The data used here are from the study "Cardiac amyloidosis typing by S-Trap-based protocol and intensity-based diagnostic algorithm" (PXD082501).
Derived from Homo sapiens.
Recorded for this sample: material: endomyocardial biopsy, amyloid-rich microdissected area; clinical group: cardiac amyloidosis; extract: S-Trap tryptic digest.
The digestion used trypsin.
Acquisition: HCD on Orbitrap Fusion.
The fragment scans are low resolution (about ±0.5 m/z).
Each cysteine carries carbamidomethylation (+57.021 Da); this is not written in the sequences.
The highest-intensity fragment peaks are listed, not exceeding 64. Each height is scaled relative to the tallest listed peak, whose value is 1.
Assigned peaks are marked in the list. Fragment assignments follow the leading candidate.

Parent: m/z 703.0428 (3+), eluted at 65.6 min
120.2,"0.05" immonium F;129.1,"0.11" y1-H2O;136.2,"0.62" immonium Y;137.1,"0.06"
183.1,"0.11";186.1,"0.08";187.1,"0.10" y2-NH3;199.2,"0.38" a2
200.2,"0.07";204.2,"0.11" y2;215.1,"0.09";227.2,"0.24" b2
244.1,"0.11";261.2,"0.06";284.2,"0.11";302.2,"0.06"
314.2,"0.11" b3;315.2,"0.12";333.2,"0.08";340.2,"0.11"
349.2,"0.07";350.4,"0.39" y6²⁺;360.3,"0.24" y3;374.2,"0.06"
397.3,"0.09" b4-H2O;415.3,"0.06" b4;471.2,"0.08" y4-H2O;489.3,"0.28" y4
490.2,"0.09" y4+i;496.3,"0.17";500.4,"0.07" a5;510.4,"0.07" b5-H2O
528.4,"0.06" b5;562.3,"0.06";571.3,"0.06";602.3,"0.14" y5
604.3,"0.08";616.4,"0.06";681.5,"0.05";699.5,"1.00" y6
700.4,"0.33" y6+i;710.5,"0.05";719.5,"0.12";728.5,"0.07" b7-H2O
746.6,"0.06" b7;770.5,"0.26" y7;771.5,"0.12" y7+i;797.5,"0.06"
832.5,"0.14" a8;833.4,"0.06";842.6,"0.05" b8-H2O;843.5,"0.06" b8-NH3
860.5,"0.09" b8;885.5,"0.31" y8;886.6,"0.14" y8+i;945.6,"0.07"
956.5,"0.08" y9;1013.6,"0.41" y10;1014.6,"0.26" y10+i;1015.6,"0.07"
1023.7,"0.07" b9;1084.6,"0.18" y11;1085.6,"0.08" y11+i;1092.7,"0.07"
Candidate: LLSTLFANYAGADAPIEK[Formyl]GK
Confidence: strong
PTMs: formylation on K18 | Theoretical neutral mass: 2106.0997 Da | Mass error: +3.2 ppm | Intensity explained: 76% | Bond coverage: 16 of 19 | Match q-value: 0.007